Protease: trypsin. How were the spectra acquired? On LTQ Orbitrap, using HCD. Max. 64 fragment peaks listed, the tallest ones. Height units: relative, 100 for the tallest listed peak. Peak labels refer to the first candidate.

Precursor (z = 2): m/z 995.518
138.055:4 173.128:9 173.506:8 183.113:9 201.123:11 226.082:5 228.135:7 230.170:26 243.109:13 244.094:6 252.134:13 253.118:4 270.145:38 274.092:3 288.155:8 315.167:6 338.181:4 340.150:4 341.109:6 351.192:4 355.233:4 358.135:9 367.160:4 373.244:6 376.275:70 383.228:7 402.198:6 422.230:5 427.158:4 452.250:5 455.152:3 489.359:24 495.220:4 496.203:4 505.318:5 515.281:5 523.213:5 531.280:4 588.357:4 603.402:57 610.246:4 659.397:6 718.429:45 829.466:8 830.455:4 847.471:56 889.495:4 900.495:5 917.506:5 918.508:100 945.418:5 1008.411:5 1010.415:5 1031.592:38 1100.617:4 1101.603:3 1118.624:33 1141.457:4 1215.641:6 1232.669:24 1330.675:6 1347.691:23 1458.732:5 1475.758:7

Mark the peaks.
{"y1 +K(+229.16)": 376.275, "y2 +L": 489.359, "y3 +N": 603.402, "y4 +D": 718.429, "y5 +E": 847.471, "y6 +A": 918.508, "y7 +L": 1031.592, "y8 +S": 1118.624, "y9 +N": 1232.669, "y10 +D": 1347.691, "y11 +Q": 1475.758, "b2 +LS": 201.123, "b3 +S": 288.155, "b5 +LN": 515.281, "y5-H2O": 829.466, "y6-H2O": 900.495, "y8-H2O": 1100.617, "y8-NH3": 1101.603, "y9-NH3": 1215.641, "y10-NH3": 1330.675, "y11-NH3": 1458.732, "b2-H2O": 183.113, "b3-H2O": 270.145, "b4-H2O": 383.228, "a2": 173.128, "int LN": 228.135, "int NQ": 243.109, "int QD": 244.094, "int SLN": 315.167, "int NQD": 358.135, "int SSLN": 402.198, "whole tag": 230.170}

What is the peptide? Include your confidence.
LSSLNQDNSLAEDNLK(+229.16) - confident

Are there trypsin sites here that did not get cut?
No missed cleavages.